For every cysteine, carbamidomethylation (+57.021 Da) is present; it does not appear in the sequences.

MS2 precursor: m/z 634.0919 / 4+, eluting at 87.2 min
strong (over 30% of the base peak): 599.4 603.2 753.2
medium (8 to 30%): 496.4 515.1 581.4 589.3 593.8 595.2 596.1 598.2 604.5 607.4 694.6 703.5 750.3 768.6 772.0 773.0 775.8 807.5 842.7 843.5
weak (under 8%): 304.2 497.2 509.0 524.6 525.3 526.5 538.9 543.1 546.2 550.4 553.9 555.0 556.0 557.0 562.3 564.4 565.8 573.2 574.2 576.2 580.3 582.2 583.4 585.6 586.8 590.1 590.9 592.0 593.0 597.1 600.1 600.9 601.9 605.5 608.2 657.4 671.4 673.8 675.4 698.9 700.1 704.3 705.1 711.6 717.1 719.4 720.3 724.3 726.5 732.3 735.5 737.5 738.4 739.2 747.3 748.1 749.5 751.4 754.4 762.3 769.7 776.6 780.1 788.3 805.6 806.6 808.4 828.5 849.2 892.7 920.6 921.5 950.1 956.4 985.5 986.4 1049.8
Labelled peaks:
496.4 → b10++
515.1 → y13+++
589.3 → b16+++ or y16-H2O+++
598.2 → y5+
607.4 → a6+
703.5 → y12++
750.3 → b7+
768.6 → y7+
769.7 → y7+ isotope
772.0 → y13++
775.8 → y21+++
807.5 → y14++
842.7 → y15++
Matches:
1. HALLEADVAAHQDR[Label:13C(6)15N(4)]IDGITIQAR[Label:13C(6)15N(4)] | 99%
Mass error: +2.9 ppm
Cleavages seen: 8 of 22
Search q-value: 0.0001
Source protein: Spectrin alpha chain, non-erythrocytic 1 (SPTAN1, Q13813)
Location: 720-742
Organism: Homo sapiens
Stretches of unproven order: H1-A2, L3-D7, Q12-D16, G17-I18, T19-R23

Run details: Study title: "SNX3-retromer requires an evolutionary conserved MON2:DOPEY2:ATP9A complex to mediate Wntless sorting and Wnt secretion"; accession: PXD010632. This sample is of Homo sapiens origin. Recorded for this sample: strain: RPE-1; material: cell lysate; extract: GFP nanotrap immunoprecipitation; silac channels: GFP (light), GFP-SNX3 (medium), GFP-SNX12 (heavy). For digestion, trypsin was used. Data were collected with CID fragmentation on LTQ Orbitrap Velos. Low-resolution MS/MS; allow 0.5 m/z on fragment masses.